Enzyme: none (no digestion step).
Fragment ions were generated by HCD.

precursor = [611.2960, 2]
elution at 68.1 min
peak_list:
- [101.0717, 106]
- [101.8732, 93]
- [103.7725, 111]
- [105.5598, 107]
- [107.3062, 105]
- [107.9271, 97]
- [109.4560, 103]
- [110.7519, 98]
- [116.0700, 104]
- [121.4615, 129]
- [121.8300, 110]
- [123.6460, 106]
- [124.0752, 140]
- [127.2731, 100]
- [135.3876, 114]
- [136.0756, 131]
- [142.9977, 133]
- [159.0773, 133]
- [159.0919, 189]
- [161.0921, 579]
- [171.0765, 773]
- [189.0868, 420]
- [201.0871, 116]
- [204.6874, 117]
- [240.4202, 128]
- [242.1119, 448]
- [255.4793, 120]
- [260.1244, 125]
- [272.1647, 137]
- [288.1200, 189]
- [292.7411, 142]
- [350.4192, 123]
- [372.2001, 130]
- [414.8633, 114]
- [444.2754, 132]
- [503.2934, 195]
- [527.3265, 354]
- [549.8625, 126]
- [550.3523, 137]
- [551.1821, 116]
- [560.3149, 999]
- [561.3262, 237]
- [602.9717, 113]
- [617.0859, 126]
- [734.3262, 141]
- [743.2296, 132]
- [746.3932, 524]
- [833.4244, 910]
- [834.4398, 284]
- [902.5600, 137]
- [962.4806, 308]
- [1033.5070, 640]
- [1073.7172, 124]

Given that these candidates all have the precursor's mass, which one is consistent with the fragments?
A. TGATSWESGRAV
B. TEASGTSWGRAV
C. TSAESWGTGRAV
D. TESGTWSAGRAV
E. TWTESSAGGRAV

Selected: C, TSAESWGTGRAV. Per candidate, the matched b and y ions number 1 for A, 1 for B, 7 for C, 2 for D and 1 for E.

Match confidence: very high
Labelled peaks:
internal-SA	159.0773
immonium W	159.0919
a2	161.0921
b2-H2O	171.0765
b2	189.0868
internal-AE	201.0871
b3-H2O	242.1119
b3	260.1244
internal-SAE	288.1200
internal-GTGR	372.2001
y5	503.2934
y6	560.3149
y7	746.3932
y8	833.4244
y10	1033.5070